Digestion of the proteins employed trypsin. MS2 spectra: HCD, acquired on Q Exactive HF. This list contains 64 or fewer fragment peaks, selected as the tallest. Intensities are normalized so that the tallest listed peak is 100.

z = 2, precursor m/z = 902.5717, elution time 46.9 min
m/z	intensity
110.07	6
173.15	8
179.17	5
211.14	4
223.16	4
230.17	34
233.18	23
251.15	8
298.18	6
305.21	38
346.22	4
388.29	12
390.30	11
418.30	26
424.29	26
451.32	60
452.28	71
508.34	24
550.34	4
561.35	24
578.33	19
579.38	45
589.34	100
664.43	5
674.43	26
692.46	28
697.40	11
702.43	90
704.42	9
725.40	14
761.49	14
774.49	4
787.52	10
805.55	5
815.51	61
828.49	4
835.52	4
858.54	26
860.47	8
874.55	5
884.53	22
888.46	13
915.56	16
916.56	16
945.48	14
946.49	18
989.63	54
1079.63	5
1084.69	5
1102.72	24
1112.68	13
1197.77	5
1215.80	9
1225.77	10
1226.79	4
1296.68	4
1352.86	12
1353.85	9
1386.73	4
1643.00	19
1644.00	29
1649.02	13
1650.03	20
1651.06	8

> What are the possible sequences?
[+304.2071]-FHLISPLIQK[+304.2071]
Estimated confidence: secure, 99%

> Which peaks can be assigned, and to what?
  110.07 Imm-H
  211.14 int(PL)
  223.16 int(HL-CO)
  251.15 int(HL)
  298.18 int(ISP)
  305.21 tag ion
  424.29 a1+
  451.32 y1+
  452.28 b1+
  561.35 a2+
  579.38 y2+
  589.34 b2+
  674.43 a3+
  692.46 y3+
  702.43 b3+
  787.52 a4+
  805.55 y4+
  815.51 b4+
  884.53 b5-H2O+
  989.63 y6+
  1084.69 a7+
  1102.72 y7+
  1112.68 b7+
  1197.77 a8+
  1215.80 y8+
  1225.77 b8+
  1352.86 y9+

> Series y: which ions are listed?
y1, y2, y3, y4, y6, y7, y8 and y9.

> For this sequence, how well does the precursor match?
Error in ppm: +1.2 (calculated m/z 902.5707).

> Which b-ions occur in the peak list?
b1, b2, b3, b4, b7 and b8.

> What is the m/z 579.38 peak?
m/z 579.38 is y2+: the last 2 residues (QK), charge 1+.